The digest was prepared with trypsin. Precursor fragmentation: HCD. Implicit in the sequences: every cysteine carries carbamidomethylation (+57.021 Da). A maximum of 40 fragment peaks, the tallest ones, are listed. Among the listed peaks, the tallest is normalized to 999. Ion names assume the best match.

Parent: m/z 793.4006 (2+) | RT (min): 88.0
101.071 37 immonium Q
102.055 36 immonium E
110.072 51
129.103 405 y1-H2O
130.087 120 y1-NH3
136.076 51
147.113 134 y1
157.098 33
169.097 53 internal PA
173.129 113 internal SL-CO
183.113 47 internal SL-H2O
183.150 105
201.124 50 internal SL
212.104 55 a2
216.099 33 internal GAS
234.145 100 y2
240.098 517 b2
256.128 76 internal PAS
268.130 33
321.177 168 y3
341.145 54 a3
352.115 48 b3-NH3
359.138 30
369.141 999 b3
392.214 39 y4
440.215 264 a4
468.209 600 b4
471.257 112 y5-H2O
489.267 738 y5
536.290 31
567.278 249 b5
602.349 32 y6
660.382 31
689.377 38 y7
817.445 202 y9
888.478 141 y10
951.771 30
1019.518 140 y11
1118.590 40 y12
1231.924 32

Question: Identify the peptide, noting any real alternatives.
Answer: [-17.0265]-QQEVVMAGASLPASSK
Posterior probability: 0.99

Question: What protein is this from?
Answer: Golgi resident protein GCP60 (Acbd3, Q8BMP6), residues 304 to 319.

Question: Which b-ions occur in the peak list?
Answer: b2, b3, b4 and b5.

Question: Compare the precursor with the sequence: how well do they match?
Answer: Calc. m/z 793.3982, error +3.1 ppm.